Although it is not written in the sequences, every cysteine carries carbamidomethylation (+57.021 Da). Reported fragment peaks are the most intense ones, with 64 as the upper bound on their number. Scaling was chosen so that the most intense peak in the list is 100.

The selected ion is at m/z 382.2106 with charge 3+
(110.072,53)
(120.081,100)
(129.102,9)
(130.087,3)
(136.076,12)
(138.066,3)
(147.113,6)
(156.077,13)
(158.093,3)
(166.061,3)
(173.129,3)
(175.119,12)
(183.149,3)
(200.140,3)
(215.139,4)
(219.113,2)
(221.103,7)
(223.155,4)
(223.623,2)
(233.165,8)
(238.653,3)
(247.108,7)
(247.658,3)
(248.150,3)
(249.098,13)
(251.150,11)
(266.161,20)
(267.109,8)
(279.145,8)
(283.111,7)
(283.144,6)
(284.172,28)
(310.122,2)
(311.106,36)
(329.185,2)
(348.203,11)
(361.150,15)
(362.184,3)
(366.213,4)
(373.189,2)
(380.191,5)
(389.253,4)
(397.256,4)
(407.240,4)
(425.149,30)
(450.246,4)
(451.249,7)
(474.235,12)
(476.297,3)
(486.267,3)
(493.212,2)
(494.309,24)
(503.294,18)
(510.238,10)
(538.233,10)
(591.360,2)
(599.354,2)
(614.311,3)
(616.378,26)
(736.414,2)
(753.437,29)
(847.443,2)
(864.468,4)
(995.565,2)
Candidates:
  M[+15.9949]YNILPIHK	almost certain, 99%
Mods: oxidation on M1; Chemical formula: C53H85N13O13S; Precursor error: -0.9 ppm; Explained intensity: 46%; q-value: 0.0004; Measured neutral mass: 1143.610 Da
Marked peaks: 147.113 y1, 284.172 y2, 397.256 y3, 494.309 y4, 247.658 y4++, 311.106 b2, 425.149 b3, 538.233 b4, 129.102 y1-H2O, 130.087 y1-NH3, 266.161 y2-H2O, 476.297 y4-H2O, 247.108 b2-CH4SO, 361.150 b3-CH4SO, 474.235 b4-CH4SO, 283.111 a2, 510.238 a4, 348.203 PIH internal, 110.072 Imm-H, 136.076 Imm-Y

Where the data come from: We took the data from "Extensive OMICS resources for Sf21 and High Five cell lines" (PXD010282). Organisms in this study: Spodoptera frugiperda and Trichoplusia ni. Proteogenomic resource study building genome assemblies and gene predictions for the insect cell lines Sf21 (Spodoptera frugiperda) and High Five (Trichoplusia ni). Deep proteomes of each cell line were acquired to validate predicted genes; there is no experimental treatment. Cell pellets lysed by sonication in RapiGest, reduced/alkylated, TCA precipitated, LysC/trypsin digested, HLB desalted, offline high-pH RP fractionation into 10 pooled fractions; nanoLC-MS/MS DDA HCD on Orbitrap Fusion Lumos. The protease used was trypsin. Note that fragments of known charge are reported as if singly charged.